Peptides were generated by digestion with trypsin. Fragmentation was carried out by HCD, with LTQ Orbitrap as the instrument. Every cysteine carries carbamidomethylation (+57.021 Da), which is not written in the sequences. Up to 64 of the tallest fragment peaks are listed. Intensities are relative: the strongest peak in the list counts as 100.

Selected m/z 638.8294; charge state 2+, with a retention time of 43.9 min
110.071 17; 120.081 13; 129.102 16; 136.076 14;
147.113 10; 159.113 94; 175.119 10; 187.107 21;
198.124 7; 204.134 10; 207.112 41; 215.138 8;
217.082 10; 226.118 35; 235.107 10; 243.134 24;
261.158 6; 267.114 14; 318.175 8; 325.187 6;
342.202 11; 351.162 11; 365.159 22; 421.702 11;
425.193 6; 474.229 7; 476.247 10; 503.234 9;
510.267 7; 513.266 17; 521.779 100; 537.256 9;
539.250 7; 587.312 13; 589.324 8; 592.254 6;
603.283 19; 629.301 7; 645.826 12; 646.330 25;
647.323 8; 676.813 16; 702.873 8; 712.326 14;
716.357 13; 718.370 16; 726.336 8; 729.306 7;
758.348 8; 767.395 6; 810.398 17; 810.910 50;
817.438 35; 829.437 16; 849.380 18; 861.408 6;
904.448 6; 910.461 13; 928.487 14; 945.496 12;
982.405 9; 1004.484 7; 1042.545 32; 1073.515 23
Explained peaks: 147.113 = y1+ +K, 261.158 = y2+ +N, 476.247 = y4+ +NT, 589.324 = y5+ +L, 718.370 = y6+ +E, 817.438 = y7+ +V, 945.496 = y8+ +Q, 1042.545 = y9+ +P, 521.779 = y9++, 235.107 = b2+ +SF, 129.102 = y1-H2O+, 513.266 = y9-NH3++, 207.112 = a2+, 325.187 = int. PQV, 342.202 = int. VEL, 120.081 = immonium F
Top candidate: SFPQVELNTNK (0.99)
Modifications: none; Formula: C56H89N15O19; Calculated monoisotopic mass: 1275.6459 Da; Precursor mass error: -1.3 ppm; Explained intensity: 32%; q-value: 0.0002; Stretches of unproven order: S1-F2, N8-T9
Probably mixed in: HEMPPHIYAITDTAYR (3+), giving 175.119 = y1+, 510.267 = y4+, 592.254 = b5+, 726.336 = y6+, 729.306 = b6+, 910.461 = y8+